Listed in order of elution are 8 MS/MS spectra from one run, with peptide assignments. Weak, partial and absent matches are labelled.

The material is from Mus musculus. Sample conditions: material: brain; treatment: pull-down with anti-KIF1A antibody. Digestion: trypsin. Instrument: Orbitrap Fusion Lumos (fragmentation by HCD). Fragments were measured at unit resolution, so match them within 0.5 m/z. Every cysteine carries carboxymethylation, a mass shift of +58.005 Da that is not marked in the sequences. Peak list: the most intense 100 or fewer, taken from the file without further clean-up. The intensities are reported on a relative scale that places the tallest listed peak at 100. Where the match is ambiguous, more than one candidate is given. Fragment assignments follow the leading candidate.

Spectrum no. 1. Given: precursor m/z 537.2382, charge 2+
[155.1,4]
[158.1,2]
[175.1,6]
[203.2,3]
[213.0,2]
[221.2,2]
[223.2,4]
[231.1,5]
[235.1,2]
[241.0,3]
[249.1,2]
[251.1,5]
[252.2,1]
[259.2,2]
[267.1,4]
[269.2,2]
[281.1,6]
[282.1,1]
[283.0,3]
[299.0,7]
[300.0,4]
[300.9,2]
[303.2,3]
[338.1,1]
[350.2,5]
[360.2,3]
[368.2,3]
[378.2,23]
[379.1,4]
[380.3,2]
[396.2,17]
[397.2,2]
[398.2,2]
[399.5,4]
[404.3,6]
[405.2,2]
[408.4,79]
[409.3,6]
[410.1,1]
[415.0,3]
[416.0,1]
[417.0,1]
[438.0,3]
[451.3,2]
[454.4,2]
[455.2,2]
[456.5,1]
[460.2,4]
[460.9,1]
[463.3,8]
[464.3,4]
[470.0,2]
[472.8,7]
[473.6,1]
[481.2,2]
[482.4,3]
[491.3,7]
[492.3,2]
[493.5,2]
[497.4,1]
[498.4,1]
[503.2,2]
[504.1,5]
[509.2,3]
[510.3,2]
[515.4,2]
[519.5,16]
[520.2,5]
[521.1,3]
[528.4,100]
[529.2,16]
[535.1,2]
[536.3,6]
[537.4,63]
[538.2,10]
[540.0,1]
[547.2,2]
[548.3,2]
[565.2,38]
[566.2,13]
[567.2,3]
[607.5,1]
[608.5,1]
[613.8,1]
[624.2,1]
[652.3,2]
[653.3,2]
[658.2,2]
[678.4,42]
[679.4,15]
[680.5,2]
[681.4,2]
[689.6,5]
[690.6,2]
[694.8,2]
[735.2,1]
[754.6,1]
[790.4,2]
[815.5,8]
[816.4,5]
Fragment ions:
175.1	y1
231.1	a2
241.0	b2-H2O
303.2	y2
368.2	a3
378.2	b3-H2O
379.1	b3-H2O isotope
396.2	b3
397.2	b3 isotope
404.3	y3
405.2	y3 isotope
408.4	y6²⁺
481.2	a4
491.3	b4-H2O
492.3	b4-H2O isotope
509.2	b4
528.4	prec-H2O²⁺
565.2	y4
566.2	y4 isotope
652.3	b5-H2O
678.4	y5
679.4	y5 isotope
815.5	y6
816.4	y6 isotope
Potential peptides:
1) EEHLCTQR | 99%
PTMs: only the fixed ones; Molecular formula: C42H68N14O17S; Share of listed intensity explained: 57%; Backbone bonds with an ion: 6 of 7; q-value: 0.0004

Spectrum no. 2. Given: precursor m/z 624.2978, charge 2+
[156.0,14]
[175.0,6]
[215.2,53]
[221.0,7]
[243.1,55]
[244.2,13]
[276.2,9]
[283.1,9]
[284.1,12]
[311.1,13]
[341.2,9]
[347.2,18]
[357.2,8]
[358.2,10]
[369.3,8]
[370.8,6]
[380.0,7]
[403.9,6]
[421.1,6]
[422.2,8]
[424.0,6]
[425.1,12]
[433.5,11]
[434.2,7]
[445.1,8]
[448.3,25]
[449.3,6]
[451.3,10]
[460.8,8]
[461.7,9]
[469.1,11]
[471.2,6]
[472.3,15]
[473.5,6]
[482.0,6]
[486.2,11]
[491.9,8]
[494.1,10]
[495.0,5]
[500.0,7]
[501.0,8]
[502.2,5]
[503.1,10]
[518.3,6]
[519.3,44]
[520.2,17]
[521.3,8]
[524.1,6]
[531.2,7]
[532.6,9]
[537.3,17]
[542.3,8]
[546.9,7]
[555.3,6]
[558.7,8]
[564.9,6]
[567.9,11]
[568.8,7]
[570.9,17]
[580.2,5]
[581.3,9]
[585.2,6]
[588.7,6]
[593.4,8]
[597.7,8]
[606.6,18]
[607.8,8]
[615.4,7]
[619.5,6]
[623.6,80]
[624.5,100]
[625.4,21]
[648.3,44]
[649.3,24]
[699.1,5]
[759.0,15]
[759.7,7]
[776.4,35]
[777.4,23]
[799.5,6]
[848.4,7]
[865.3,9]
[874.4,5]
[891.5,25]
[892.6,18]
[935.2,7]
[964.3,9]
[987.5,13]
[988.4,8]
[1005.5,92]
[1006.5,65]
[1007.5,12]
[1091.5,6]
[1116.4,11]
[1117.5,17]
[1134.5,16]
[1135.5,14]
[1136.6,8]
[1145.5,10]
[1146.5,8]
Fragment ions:
175.0	y1
215.2	a2
243.1	b2
276.2	y2
347.2	y3
357.2	b3
448.3	y4
449.3	y4 isotope
472.3	b4
519.3	y5
520.2	y5 isotope
567.9	y10²⁺
615.4	prec-H2O²⁺
648.3	y6
649.3	y6 isotope
776.4	y7
777.4	y7 isotope
874.4	y8-NH3
891.5	y8
987.5	y9-H2O
1005.5	y9
1006.5	y9 isotope
1117.5	y10-NH3
1134.5	y10
1135.5	y10 isotope
Potential peptides:
1) IENDQEATATR | 99%
PTMs: none; Molecular formula: C49H82N16O22; Share of listed intensity explained: 44%; Backbone bonds with an ion: 10 of 10; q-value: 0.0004; Organism: Mus musculus

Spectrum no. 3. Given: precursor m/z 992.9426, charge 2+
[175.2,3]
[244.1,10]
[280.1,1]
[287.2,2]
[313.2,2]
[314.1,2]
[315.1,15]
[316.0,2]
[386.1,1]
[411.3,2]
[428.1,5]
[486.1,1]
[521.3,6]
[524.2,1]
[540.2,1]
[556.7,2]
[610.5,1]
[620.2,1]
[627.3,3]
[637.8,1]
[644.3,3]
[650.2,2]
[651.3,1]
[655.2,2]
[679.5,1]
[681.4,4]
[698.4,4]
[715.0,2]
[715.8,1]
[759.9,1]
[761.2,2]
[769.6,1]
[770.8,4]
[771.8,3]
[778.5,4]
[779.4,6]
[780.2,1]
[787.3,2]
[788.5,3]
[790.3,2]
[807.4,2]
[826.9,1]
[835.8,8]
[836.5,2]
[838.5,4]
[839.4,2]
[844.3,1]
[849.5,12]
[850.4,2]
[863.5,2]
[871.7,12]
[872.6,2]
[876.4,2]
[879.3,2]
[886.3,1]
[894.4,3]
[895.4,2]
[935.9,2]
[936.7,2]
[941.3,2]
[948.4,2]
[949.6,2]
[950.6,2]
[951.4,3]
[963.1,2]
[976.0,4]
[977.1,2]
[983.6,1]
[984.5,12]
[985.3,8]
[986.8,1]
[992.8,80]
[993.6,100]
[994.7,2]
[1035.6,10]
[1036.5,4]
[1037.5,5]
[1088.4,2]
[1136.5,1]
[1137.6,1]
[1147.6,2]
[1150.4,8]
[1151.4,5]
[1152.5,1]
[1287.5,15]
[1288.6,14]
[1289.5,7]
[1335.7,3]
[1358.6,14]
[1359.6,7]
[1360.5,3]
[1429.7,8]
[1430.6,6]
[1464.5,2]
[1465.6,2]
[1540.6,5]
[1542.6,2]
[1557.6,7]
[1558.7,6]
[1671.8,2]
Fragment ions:
175.2	y1
244.1	b2
287.2	a3
315.1	b3
411.3	b4-NH3
428.1	b4
521.3	y4
627.3	b6
644.3	y11²⁺
650.2	y5
681.4	b7-NH3
698.4	b7
779.4	y14²⁺
807.4	a8
835.8	y15²⁺
849.5	y7
850.4	y7 isotope
871.7	y16²⁺
948.4	y8
1035.6	y9
1036.5	y9 isotope
1037.5	b10
1136.5	b11
1150.4	y10
1151.4	y10 isotope
1287.5	y11
1288.6	y11 isotope
1335.7	b13
1358.6	y12
1359.6	y12 isotope
1429.7	y13
1430.6	y13 isotope
1540.6	y14-NH3
1557.6	y14
1558.7	y14 isotope
Potential peptides:
1) NEAIQAAHDSVAQEGQCR | 99%
PTMs: only the fixed ones; Molecular formula: C78H125N27O32S; Share of listed intensity explained: 41%; Backbone bonds with an ion: 13 of 17; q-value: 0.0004; Organism: Mus musculus

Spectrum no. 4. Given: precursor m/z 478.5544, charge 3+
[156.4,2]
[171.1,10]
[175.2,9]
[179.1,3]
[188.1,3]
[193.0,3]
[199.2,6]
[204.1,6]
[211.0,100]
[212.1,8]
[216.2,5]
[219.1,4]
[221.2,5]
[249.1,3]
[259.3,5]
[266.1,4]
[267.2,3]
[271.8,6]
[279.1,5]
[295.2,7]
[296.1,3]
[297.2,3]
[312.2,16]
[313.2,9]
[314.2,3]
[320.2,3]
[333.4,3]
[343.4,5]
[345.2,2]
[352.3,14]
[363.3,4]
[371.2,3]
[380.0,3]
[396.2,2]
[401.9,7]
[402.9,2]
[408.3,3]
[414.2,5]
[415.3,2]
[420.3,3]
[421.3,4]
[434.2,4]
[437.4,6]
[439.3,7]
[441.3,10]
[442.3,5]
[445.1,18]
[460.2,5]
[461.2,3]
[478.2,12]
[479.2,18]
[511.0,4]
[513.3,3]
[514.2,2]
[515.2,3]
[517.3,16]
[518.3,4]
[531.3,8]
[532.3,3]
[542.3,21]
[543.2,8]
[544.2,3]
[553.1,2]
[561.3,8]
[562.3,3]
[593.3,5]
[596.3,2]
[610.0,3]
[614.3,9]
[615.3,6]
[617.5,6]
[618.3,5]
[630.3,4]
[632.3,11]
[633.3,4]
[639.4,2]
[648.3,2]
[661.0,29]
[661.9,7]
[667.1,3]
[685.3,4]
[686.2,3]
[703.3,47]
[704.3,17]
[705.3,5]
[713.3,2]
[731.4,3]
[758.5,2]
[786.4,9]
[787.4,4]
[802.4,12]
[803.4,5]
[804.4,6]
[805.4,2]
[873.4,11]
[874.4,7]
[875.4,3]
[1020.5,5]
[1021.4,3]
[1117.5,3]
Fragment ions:
171.1	a2
175.2	y1
199.2	b2
312.2	y2
352.3	y5²⁺
396.2	b4-H2O
414.2	b4
441.3	y3
445.1	y11³⁺
542.3	y4
543.2	y4 isotope
561.3	b5 or y9²⁺
614.3	b6-H2O
630.3	b11²⁺
632.3	b6
633.3	b6 isotope
685.3	y5-H2O
703.3	y5
704.3	y5 isotope
731.4	b7
802.4	y6
803.4	y6 isotope
873.4	y7
1020.5	y8
1021.4	y8 isotope
Potential peptides:
1) TPNTFAVCTEHR | 99%
PTMs: only the fixed ones; Molecular formula: C60H92N18O21S; Share of listed intensity explained: 36%; Backbone bonds with an ion: 10 of 11; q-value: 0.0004; Organism: Mus musculus

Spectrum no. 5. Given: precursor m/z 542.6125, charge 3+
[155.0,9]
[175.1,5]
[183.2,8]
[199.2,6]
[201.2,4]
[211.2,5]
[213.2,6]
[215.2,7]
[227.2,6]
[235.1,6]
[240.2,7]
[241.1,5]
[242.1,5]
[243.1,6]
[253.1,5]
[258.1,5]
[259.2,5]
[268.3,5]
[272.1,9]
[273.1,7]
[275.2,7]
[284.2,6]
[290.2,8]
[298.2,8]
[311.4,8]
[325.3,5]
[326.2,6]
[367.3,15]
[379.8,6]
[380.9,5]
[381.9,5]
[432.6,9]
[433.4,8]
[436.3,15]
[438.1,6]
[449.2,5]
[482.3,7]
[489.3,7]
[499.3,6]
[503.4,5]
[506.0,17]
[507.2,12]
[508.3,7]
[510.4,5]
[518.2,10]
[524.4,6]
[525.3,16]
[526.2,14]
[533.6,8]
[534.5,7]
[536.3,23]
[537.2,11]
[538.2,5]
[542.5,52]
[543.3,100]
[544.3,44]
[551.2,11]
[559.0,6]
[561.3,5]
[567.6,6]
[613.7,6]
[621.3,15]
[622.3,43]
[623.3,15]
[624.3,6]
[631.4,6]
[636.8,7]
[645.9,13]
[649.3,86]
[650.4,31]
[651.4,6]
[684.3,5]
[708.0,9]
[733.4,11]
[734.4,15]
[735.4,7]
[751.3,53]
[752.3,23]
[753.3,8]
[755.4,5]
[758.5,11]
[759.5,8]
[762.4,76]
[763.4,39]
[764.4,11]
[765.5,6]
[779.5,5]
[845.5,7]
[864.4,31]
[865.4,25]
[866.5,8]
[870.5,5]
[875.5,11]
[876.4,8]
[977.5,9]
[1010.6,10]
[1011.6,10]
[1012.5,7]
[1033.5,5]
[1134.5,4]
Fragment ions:
275.2	y2
325.3	b5²⁺
367.3	y6-H2O²⁺
381.9	b6²⁺
432.6	y7²⁺
436.3	y3
449.2	b3
489.3	y8²⁺
518.2	b4-H2O
536.3	b4
537.2	b4 isotope
551.2	y4
621.3	a5
622.3	y5
623.3	y5 isotope
631.4	b5-H2O
649.3	b5
650.4	b5 isotope
751.3	y6
752.3	y6 isotope
762.4	b6
763.4	b6 isotope
864.4	y7
875.5	b7
876.4	b7 isotope
977.5	y8
Potential peptides:
1) RYESLLLEADCKK | 99%
PTMs: only the fixed ones; Molecular formula: C70H116N18O24S; Share of listed intensity explained: 44%; Backbone bonds with an ion: 9 of 12; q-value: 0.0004; Organism: Mus musculus

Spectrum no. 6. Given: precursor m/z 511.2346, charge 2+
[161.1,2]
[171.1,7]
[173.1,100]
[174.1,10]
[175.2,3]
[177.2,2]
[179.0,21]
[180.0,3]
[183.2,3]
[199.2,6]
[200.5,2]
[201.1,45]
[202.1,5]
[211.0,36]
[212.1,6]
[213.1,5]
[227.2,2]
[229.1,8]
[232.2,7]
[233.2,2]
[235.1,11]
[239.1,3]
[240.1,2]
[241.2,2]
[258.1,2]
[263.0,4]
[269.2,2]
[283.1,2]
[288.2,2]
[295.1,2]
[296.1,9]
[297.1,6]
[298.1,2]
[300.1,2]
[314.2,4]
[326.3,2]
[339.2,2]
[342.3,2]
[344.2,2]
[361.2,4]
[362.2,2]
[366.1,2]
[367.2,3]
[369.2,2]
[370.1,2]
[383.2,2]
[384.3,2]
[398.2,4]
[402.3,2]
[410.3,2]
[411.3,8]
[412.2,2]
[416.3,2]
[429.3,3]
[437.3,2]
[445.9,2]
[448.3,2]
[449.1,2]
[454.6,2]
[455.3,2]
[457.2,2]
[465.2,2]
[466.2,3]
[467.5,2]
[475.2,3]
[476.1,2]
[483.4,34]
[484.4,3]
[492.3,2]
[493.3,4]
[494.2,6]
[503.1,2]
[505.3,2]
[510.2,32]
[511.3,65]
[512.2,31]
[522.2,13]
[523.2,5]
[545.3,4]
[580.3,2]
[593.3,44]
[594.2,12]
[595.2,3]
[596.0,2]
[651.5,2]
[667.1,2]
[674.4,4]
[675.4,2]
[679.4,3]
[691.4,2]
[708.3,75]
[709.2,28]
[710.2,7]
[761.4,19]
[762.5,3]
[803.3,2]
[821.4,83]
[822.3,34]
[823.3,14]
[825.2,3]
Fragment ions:
173.1	a2
175.2	y1
183.2	b2-H2O
201.1	b2
232.2	y2
296.1	b3-H2O
314.2	b3
361.2	y3
429.3	b4
522.2	y4
523.2	y4 isotope
593.3	y5
594.2	y5 isotope
708.3	y6
709.2	y6 isotope
821.4	y7
822.3	y7 isotope
Potential peptides:
1) SLLDACEGR | 99%
PTMs: only the fixed ones; Molecular formula: C40H68N12O17S; Share of listed intensity explained: 50%; Backbone bonds with an ion: 7 of 8; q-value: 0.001; Organism: Mus musculus

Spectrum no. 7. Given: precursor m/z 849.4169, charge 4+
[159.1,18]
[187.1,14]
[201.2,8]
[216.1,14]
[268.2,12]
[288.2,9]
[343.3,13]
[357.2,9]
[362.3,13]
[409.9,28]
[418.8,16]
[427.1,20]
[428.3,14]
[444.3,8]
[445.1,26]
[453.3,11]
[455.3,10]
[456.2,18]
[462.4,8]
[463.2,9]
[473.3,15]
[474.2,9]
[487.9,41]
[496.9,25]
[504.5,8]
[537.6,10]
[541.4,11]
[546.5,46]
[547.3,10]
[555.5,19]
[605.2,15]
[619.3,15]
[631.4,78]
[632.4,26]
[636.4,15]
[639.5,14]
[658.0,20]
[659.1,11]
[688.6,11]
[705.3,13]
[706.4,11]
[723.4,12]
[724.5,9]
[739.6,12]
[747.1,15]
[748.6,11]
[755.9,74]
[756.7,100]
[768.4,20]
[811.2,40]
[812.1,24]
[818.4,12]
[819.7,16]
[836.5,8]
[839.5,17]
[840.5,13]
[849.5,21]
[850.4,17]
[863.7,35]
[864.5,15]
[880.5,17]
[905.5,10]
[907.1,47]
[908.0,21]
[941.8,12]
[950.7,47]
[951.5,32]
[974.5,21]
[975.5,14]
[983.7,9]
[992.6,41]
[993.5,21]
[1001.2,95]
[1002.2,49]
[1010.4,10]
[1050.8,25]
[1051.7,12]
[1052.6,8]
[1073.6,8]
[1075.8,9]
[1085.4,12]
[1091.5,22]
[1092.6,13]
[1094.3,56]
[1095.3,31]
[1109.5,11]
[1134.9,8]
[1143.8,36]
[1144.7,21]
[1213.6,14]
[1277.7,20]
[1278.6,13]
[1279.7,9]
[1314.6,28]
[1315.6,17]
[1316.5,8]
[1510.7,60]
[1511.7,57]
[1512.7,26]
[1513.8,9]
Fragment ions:
216.1	b2
362.3	y3
445.1	y4-H2O or a5
455.3	b5-H2O
456.2	b5-NH3
463.2	y4
473.3	b5
619.3	b6-NH3
631.4	y6
632.4	y6 isotope
636.4	b6
658.0	y12²⁺
705.3	b7-H2O
723.4	b7
755.9	y14²⁺
768.4	y7
818.4	b8-H2O
836.5	b8
839.5	y8
863.7	y16²⁺
905.5	b9-H2O
907.1	y17²⁺
950.7	y18²⁺
1001.2	y19²⁺
1010.4	b10
1050.8	y20²⁺
1091.5	b22²⁺ or b11-H2O
1094.3	y21²⁺
1109.5	b11
1143.8	y22²⁺
1213.6	y11
1277.7	b13-H2O
1314.6	y12
1315.6	y12 isotope
1510.7	y14
1511.7	y14 isotope
Potential peptides:
1) QSSGLYSLSSVVSVTSSSQPVTCNVAHPATNTK | 99%
PTMs: only the fixed ones; Molecular formula: C142H232N40O54S; Share of listed intensity explained: 47%; Backbone bonds with an ion: 21 of 32; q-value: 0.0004

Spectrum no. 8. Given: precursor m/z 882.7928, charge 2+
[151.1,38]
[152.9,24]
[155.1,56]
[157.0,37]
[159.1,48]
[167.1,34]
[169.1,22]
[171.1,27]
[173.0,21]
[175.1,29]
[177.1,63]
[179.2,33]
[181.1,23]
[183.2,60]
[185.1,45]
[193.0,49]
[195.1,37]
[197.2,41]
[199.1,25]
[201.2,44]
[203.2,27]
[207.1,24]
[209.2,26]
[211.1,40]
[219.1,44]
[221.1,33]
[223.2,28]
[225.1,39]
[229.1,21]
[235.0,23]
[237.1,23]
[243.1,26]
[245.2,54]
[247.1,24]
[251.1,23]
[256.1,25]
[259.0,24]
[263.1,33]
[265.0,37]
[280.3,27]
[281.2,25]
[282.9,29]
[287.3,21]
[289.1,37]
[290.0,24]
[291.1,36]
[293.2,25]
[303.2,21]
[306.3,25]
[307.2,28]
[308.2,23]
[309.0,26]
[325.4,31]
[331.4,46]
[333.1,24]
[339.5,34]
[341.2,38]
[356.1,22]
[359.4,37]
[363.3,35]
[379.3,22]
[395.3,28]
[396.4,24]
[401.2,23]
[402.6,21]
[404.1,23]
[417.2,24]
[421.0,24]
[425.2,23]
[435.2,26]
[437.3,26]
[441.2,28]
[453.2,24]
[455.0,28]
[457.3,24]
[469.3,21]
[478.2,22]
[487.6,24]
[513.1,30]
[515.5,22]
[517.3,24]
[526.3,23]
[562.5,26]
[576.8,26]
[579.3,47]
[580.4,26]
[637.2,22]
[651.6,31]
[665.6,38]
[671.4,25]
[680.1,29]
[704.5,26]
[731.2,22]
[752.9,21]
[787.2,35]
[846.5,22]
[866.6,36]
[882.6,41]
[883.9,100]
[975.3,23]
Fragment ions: no assignments
Potential peptides: no confident match